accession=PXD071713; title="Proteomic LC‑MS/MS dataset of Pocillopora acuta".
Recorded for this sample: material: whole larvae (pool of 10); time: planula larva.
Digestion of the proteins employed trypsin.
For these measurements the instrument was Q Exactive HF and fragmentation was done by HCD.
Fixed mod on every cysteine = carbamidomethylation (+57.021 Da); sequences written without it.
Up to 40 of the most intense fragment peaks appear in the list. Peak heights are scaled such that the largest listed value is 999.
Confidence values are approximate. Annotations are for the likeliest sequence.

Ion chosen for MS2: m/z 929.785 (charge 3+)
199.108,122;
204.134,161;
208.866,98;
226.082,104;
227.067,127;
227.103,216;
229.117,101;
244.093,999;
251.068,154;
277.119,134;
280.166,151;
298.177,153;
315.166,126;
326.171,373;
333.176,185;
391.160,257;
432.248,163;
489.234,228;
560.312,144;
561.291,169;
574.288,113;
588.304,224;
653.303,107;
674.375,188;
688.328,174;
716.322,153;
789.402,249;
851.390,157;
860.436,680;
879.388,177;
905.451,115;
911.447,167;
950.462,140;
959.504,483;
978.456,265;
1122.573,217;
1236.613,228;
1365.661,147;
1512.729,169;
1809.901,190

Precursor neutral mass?
By the relation M = (m/z − 1.00728) × 3, M is 2786.333 Da.

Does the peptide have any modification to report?
No modifications to list.

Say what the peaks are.
199.108 = int. PT; 204.134 = y2; 226.082 = b2-H2O; 227.067 = b2-NH3; 227.103 = int. PE; 229.117 = int. EV; 244.093 = b2; 277.119 = int. FE; 280.166 = int. VPT-H2O; 298.177 = int. VPT; 315.166 = y3-H2O; 326.171 = int. PEV; 333.176 = y3; 391.160 = b3; 432.248 = y4; 489.234 = int. PEVY; 561.291 = y5; 574.288 = int. PTVFE; 588.304 = int. PEVYV; 674.375 = y6; 688.328 = a6; 716.322 = b6; 789.402 = y7; 851.390 = a7; 860.436 = y8; 879.388 = b7; 905.451 = y16^2; 950.462 = a8; 959.504 = y9; 978.456 = b8; 1122.573 = y10; 1236.613 = y11; 1365.661 = y12; 1512.729 = y13; 1809.901 = y16

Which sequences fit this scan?
DQFPEVYVPTVFENYVADIEVEGK - 0.99

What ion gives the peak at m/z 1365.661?
The peak at m/z 1365.661 belongs to y12, i.e. the last 12 residues (ENYVADIEVEGK), charge 1+.

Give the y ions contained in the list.
y2, y3, y4, y5, y6, y7, y8, y9, y10, y11, y12, y13 and y16.